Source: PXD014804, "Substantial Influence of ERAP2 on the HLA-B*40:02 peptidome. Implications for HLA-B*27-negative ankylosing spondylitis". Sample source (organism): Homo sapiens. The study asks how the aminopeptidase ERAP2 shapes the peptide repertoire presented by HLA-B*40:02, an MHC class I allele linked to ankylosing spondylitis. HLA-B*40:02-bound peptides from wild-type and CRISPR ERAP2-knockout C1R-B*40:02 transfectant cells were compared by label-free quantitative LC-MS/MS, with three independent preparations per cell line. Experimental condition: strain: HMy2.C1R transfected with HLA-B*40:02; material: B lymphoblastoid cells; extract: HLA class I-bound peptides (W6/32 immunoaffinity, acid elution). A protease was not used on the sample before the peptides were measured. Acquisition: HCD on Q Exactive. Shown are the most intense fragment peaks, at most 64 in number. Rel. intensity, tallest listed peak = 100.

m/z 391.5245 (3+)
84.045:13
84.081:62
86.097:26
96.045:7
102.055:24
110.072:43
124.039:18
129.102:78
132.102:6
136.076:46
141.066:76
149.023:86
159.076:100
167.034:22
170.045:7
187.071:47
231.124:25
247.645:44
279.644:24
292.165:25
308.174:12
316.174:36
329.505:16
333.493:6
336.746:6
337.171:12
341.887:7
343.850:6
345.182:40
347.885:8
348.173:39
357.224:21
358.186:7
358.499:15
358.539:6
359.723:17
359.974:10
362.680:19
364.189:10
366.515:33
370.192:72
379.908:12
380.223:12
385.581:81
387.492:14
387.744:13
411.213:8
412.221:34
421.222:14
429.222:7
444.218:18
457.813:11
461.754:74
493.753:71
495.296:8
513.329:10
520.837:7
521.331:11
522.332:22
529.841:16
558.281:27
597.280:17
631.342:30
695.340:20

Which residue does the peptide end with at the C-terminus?
Valine, symbol V.

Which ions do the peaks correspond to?
y3 at 421.22; y4 at 558.28; y4^2 at 279.64; y5 at 695.34; y5^2 at 348.17; y6^2 at 412.22; y7^2 at 493.75; y7^3 at 329.51; b2 at 187.07; y3-CH4SO at 357.22; y4-CH4SO^2 at 247.65; y5-CH4SO at 631.34; y5-CH4SO^2 at 316.17; y6-CH4SO^2 at 380.22; y7-CH4SO^2 at 461.75; b5-H2O at 597.28; a2 at 159.08; prec-CH4SO^3 at 370.19; int(YKH) at 429.22; imm(E-H2O) at 84.05; imm(K-NH3) at 84.08; imm(E) at 102.06; imm(H) at 110.07; imm(Y) at 136.08

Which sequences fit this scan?
- GEYKHHM(ox)RV [99%]